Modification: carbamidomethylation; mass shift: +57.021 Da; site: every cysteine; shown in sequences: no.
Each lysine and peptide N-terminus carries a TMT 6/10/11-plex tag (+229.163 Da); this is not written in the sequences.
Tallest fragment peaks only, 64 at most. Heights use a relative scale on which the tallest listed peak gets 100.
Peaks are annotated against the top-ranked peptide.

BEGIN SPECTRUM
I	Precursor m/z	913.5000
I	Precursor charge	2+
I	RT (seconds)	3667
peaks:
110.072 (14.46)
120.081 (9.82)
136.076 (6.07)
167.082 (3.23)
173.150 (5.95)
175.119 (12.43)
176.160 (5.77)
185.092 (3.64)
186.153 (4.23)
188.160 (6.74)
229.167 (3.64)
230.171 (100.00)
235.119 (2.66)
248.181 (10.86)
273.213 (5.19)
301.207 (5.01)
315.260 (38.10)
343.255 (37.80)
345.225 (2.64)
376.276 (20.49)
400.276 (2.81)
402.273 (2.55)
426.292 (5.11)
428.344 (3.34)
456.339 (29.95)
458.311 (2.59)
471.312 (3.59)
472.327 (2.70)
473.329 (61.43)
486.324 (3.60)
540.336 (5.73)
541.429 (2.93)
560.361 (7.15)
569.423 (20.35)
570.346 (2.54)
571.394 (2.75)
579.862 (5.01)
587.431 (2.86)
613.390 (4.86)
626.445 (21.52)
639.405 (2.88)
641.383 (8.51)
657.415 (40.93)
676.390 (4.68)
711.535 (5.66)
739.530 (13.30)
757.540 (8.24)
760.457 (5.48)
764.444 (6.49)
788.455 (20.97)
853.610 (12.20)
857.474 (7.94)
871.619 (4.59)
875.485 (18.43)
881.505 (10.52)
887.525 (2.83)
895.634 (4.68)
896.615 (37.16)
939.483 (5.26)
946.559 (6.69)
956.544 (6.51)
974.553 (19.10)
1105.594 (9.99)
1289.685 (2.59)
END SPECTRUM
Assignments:
376.28 → y1 +K
473.33 → y2 +P
560.36 → y3 +S
657.42 → y4 +P
788.46 → y5 +M
887.53 → y6 +V
974.55 → y7 +S
343.26 → b1 +I
939.48 → b6
639.41 → y4-H2O
956.54 → y7-H2O
426.29 → b2-CH4SO
540.34 → b3-CH4SO
641.38 → b4-CH4SO
875.49 → b6-CH4SO
1105.59 → b8-CH4SO
1289.69 → b10-CH4SO
315.26 → a1
881.51 → precursor-CH4SO^2
120.08 → imm(F)
230.17 → whole tag
Match: IM[+15.9949]NTFSVMPSPK 0.90
Modified residues: oxidation on M2 | Elemental formula: C76[13C]8H138N16[15N]2O22S2 | Calculated mass: 1824.9884 Da | Mass error: -1.6 ppm | Explained intensity: 57% | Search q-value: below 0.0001 | Precursor neutral mass: 1824.985 Da | Stretches of unproven order: M2-F5

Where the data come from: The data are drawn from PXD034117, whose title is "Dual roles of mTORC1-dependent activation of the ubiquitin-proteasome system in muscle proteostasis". Species: Mus musculus. Recorded for this sample: material: skeletal muscle. Digestion enzyme: trypsin. Measurements were performed with Q Exactive HF as the instrument.